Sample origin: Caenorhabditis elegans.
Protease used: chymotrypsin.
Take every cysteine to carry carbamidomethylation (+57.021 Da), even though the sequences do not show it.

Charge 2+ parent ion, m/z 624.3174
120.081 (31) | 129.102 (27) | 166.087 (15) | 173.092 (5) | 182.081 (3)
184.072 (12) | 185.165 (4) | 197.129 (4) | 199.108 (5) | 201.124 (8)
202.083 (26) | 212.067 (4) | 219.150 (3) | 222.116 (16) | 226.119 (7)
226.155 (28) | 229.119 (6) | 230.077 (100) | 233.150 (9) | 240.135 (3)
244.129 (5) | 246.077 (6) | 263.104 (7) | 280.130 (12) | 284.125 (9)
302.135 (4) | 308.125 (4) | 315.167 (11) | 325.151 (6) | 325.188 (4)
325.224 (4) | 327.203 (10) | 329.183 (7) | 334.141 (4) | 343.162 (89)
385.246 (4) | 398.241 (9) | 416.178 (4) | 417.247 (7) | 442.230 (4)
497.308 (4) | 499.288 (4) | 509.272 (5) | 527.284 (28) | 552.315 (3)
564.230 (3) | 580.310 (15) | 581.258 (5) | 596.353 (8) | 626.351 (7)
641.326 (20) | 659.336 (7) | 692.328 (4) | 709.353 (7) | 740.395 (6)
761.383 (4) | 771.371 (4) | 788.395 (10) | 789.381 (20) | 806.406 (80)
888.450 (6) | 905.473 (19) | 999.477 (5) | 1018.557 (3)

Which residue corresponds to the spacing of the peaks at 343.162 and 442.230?
That is a gap of 99.068, so it matches valine (V) (residue mass 99.068).

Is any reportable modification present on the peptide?
No, none.

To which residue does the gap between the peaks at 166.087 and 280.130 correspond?
The difference is 114.043, which corresponds to asparagine (N), residue mass 114.043.

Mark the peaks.
166.087	y1 +F
280.130	y2 +N
581.258	y5 +TAE
709.353	y6 +K
806.406	y7 +P
905.473	y8 +V
1018.557	y9 +I
230.077	b2 +ND
343.162	b3 +I
442.230	b4 +V
263.104	y2-NH3
564.230	y5-NH3
692.328	y6-NH3
788.395	y7-H2O
789.381	y7-NH3
888.450	y8-NH3
212.067	b2-H2O
325.151	b3-H2O
325.188	b6-H2O(2+)
202.083	a2
315.167	a3
173.092	TA internal
197.129	VP internal
201.124	DI-CO internal
226.155	PK internal
229.119	DI internal
284.125	TAE-H2O internal
302.135	TAE internal
325.224	VPK internal
327.203	PKT internal
398.241	PKTA internal
416.178	TAEN internal
527.284	PKTAE internal
641.326	PKTAEN internal
120.081	imm. F

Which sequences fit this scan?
{"NDIVPKTAENF": "almost certain, 99%"}

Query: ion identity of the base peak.
m/z 230.077 is due to b2, that is, the first 2 residues (ND), charge 1+.

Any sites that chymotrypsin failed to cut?
None present.

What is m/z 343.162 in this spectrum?
The peak at m/z 343.162 comes from b3, that is, the first 3 residues (NDI), charge 1+.